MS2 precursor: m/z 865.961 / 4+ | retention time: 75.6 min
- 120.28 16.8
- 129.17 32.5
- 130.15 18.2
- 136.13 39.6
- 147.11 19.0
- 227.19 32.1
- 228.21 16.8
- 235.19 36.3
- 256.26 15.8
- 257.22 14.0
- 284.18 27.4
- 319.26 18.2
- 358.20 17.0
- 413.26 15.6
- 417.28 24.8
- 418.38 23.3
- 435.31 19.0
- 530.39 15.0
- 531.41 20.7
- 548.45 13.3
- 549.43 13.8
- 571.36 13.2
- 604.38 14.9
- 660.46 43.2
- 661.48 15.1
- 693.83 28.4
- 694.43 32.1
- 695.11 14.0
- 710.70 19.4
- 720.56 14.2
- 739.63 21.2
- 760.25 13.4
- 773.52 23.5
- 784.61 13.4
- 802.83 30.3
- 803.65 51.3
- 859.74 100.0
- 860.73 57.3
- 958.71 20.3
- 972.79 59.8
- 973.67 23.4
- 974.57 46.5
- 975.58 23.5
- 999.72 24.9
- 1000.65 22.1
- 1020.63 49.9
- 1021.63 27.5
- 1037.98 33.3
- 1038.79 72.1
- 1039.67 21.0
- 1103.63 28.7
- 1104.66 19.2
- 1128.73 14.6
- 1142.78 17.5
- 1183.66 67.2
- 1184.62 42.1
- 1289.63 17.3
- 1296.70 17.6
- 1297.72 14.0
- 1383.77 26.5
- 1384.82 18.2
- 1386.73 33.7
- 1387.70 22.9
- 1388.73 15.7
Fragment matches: 859.74 b16^2+, 972.79 b18^2+, 974.57 y9, 660.46 y6, 136.13 Imm-Y, 1386.73 y12, 1037.98 b19^2+, 129.17 b2^2+, 802.83 b15^2+, 1103.63 y10, 693.83 y12^2+, 773.52 y7, 975.58 y9 isotope, 1387.70 y12 isotope, 531.41 y5, 710.70 b13^2+, 319.26 y3, 1289.63 y11, 661.48 y6 isotope, 784.61 b7
Potential peptides: {"KKPLPYGSHNIALGQLPEMPWESNIEIVGSR": 0.90}
Mods: none
Chemical formula: C156H246N42O45S
Source protein: FAST kinase domain-containing protein 1, mitochondrial (FASTKD1, Q53R41)
Position in protein: 739-769
Order taken from the database: P3-G7, S8-L13, G14-Q15, P17-E18, S23-N24, I27-V28, G29-R31

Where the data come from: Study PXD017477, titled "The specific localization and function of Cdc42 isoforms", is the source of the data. The specimen is from Homo sapiens. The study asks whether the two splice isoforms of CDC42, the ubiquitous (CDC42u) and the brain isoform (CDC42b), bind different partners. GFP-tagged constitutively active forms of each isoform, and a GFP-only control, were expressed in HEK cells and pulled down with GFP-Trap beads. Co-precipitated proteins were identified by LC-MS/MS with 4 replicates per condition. Experimental condition: strain: HEK; material: cell lysate; extract: GFP-Trap immunoprecipitation, on-bead trypsin/LysC digest; time: 2 days after transfection. Digest: trypsin. Fragmentation was carried out by HCD, with Orbitrap Fusion as the instrument. Fragment tolerance: 0.5 m/z.